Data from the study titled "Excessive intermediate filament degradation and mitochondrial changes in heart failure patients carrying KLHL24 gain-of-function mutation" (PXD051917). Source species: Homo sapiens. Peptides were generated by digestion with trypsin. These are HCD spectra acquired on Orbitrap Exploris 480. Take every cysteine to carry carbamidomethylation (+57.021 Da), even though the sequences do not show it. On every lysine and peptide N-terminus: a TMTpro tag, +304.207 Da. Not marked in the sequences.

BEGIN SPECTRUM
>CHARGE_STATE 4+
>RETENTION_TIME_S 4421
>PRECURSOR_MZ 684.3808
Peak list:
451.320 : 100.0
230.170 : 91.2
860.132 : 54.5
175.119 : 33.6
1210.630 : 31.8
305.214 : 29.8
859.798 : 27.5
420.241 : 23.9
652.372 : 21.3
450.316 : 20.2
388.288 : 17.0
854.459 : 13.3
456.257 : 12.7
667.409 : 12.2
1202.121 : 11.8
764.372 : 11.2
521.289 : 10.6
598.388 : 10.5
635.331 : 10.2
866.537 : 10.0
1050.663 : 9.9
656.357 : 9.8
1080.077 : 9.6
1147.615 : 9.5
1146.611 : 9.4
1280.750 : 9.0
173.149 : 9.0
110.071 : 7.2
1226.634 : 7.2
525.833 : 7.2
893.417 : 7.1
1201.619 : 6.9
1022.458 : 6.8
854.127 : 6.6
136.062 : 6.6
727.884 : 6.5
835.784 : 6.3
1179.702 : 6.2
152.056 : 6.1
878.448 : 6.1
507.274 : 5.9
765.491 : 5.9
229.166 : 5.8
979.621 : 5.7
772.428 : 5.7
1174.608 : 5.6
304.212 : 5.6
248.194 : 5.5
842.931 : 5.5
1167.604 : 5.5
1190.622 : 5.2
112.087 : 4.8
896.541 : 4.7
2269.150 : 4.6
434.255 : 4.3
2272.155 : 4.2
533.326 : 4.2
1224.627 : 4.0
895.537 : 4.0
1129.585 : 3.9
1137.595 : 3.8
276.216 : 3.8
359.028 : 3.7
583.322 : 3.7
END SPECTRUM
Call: DSQEEEKTEALTSAKR
Assignment confidence: 0.99
Monoisotopic mass: 2733.4966 Da | Share of listed intensity explained: 29%
Explained peaks: 175.119 (y1 +R); 304.212 (y2(2+) +K); 765.491 (y4 +SA); 866.537 (y5 +T); 979.621 (y6 +L); 1050.663 (y7 +A); 525.833 (y7(2+)); 1179.702 (y8 +E); 1280.750 (y9 +T); 772.428 (y15(3+)); 420.241 (b1 +D); 507.274 (b2 +S); 635.331 (b3 +Q); 764.372 (b4 +E); 893.417 (b5 +E); 1022.458 (b6 +E); 727.884 (b7(2+) +K); 842.931 (b9(2+) +TE); 878.448 (b10(2+) +A); 854.127 (b15(3+)); 112.087 (Imm-R-17); 305.214 (whole tag); 854.459 (b15(3+) M+1)